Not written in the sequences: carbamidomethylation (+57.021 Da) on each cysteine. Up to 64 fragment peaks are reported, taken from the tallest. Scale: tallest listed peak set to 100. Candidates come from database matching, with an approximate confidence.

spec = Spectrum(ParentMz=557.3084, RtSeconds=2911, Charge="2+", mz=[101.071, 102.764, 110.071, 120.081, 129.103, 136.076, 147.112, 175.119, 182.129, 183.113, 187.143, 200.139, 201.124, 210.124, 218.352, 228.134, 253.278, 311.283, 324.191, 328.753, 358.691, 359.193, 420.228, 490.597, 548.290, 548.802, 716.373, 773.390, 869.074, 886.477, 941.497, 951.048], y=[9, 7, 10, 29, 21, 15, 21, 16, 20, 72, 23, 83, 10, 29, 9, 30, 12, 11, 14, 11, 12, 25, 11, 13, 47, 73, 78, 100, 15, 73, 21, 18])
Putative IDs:
* QVLGPAGACIK (99%)
Mods: only the fixed ones; Precursor error: +0.9 ppm; Cleavages seen: 6 of 10; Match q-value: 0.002; Observed mass: 1112.602 Da; Order not fixed by the main ion series: Q1-V2, P5-A6, G7-A8, C9-I10
Matched peaks:
- a1, 101.071
- y1-H2O, 129.103
- y1, 147.112
- a2, 200.139
- b2-H2O, 210.124
- b2, 228.134
- b3-NH3, 324.191
- y7++, 358.691
- y3, 420.228
- y5, 548.290
- precursor-NH3++, 548.802
- y7, 716.373
- y8, 773.390
- y9, 886.477

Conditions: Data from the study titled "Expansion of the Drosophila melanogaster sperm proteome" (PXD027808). Sample origin: Drosophila melanogaster. Proteomic analysis of sperm isolated from seminal vesicles of Drosophila melanogaster males to expand the sperm proteome. Sperm came from 7-day-old virgin and mated males, about 300 males pooled per replicate, with two biological replicates per condition planned. Sperm in LDS buffer with reducing agent, 1D SDS-PAGE, in-gel trypsin digestion; nano C18 EASY-spray column, 120 min acetonitrile gradient; Q Exactive, data-dependent Top 20 MS/MS. Proteolysis: trypsin. Run on Q Exactive.